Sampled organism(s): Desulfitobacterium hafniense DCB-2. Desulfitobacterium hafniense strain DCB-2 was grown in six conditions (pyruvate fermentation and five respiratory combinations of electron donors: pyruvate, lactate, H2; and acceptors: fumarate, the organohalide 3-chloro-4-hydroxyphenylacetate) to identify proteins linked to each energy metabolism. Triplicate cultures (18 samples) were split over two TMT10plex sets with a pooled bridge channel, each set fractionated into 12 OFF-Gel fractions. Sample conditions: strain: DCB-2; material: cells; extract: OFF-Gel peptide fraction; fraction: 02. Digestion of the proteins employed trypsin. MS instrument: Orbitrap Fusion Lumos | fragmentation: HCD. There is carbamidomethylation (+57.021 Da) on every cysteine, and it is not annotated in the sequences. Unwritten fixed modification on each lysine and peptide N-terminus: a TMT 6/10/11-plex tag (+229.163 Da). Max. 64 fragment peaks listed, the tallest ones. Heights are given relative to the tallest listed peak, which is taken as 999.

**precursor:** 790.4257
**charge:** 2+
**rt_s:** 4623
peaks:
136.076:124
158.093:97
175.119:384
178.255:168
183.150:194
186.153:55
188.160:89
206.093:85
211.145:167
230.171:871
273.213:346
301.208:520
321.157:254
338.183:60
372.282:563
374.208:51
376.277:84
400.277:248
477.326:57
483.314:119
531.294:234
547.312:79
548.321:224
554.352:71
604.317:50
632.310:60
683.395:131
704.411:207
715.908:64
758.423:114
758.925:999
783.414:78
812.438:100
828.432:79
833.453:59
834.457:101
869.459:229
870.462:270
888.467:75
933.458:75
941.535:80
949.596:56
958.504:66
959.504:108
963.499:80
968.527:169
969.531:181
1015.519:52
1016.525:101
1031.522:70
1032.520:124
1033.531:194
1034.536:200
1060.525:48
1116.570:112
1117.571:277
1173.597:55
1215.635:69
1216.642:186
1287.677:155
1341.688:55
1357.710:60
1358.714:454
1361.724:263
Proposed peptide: AVM[Oxidation]AEEGVPLYR
Reliability: 99%
Runners-up: none in contention
Modifications: oxidation on M3
Elemental formula: C67[13C]4H115N16[15N]O21S
Theoretical neutral mass: 1578.8279 Da
Precursor error: +5.7 ppm
Protein: Uncharacterized protein (Dhaf_2945, B8FYP5)
Residues: 57-68
Organism: Desulfitobacterium hafniense
Observed mass: 1578.837 Da
Residues whose order the peaks leave open: A4-E5, P9-L10
Marked peaks: 175.119 = y1; 338.183 = y2; 548.321 = y4; 704.411 = y6; 833.453 = y7; 1033.531 = y9; 301.208 = b1; 400.277 = b2; 547.312 = b3; 933.458 = b7; 1032.520 = b8; 158.093 = y1-NH3; 321.157 = y2-NH3; 531.294 = y4-NH3; 1015.519 = y9-H2O; 1116.570 = y10-CH4SO; 1215.635 = y11-CH4SO; 483.314 = b3-CH4SO; 554.352 = b4-CH4SO; 683.395 = b5-CH4SO; 812.438 = b6-CH4SO; 869.459 = b7-CH4SO; 968.527 = b8-CH4SO; 273.213 = a1; 372.282 = a2; 758.423 = precursor-CH4SO++; 374.208 = int PLY; 136.076 = imm Y; 230.171 = tag ion; 969.531 = b8-CH4SO 13C; 1034.536 = y9 13C